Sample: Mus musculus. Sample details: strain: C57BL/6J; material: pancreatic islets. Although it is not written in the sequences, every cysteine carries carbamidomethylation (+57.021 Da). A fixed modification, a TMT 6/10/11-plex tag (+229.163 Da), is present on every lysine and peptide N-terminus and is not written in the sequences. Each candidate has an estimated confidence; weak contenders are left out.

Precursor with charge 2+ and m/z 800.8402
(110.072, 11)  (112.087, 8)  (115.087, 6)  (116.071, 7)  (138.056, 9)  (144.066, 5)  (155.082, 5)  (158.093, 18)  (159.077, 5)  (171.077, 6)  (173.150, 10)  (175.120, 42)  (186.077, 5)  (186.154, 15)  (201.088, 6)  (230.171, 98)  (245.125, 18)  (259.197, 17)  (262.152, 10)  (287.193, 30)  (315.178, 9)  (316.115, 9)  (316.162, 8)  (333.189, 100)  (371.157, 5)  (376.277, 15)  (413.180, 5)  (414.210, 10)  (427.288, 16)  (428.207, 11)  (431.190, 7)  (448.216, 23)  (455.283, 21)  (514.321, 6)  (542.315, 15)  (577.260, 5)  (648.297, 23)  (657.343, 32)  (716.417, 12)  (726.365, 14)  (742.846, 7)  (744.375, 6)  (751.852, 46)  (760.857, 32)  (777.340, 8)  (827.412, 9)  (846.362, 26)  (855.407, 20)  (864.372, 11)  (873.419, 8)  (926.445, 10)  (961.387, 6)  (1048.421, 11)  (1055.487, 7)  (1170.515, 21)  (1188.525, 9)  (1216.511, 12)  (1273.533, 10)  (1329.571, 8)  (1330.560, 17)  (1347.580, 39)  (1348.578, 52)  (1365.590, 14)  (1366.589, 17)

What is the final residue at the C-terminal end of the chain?
Arginine, written R.

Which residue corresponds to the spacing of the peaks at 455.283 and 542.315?
The gap comes to 87.032. The residue that fits is serine (S), residue mass 87.032.

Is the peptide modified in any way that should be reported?
Affirmative: phosphorylation on S6.

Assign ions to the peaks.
{"175.120": "y1", "262.152": "y2", "333.189": "y3", "448.216": "y4", "577.260": "y5", "648.297": "y6", "777.340": "y7", "287.193": "b1", "455.283": "b3", "542.315": "b4", "657.343": "b5", "158.093": "y1-NH3", "245.125": "y2-NH3", "315.178": "y3-H2O", "316.162": "y3-NH3", "431.190": "y4-NH3", "846.362": "y8-H3PO4", "961.387": "y9-H3PO4", "1048.421": "y10-H3PO4", "1216.511": "y12-H3PO4", "726.365": "b6-H3PO4", "855.407": "b7-H3PO4", "926.445": "b8-H3PO4", "1055.487": "b9-H3PO4", "1170.515": "b10-H3PO4", "259.197": "a1", "427.288": "a3", "514.321": "a4", "751.852": "p-H3PO4^2", "159.077": "int(AS)", "201.088": "int(EA)", "316.115": "int(AED)", "371.157": "int(PASD)", "112.087": "R-NH3 immonium", "230.171": "intact tag"}

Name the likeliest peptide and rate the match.
GPASDS(ph)EAEDASR (near certain)

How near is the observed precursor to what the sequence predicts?
We calculate m/z 800.8381, so the error is +2.6 ppm.

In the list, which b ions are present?
b1, b3, b4 and b5.

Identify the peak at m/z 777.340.
m/z: 777.340 | Ion: y7 | Description: the last 7 residues (EAEDASR), charge 1+

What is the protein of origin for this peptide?
Protein IWS1 homolog (Iws1, Q8C1D8), residues 258 to 270.